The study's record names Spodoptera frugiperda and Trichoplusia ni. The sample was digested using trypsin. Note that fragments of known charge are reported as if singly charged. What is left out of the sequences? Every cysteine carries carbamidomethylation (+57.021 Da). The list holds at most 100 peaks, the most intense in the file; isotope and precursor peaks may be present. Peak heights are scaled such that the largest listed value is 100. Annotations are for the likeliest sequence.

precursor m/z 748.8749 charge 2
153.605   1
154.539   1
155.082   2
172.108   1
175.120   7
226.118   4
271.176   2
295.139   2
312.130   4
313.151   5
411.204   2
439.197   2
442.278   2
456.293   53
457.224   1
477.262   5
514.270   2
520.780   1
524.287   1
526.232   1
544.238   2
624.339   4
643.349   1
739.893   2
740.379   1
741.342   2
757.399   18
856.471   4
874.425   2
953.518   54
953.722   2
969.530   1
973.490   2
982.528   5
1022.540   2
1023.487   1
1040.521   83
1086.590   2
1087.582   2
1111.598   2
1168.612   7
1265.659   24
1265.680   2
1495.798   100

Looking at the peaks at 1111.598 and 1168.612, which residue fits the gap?
Taking the difference yields 57.014, in agreement with glycine (G), residue mass 57.021.

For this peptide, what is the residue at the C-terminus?
Arginine, written R.

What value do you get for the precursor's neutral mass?
1495.735 Da, found by subtracting 1.00728 from the m/z and multiplying the difference by 2.

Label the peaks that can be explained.
175.120  y1+
226.118  int PGA
271.176  y2-NH3+
313.151  int SPGA
439.197  b6-H2O+
442.278  y4+
477.262  y11++
520.780  y12++
526.232  b7-H2O+
544.238  b7+
624.339  y15-H2O++
643.349  y7+
740.379  y9-NH3+
757.399  y9+
856.471  y10+
953.518  y11+
1022.540  y12-H2O+
1111.598  y13+
1168.612  y14+
1265.659  y15+

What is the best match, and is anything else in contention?
SGSPGASPVGGGGSPGLR
Conf.: secure
Also possible: n/a

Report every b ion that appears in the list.
b7.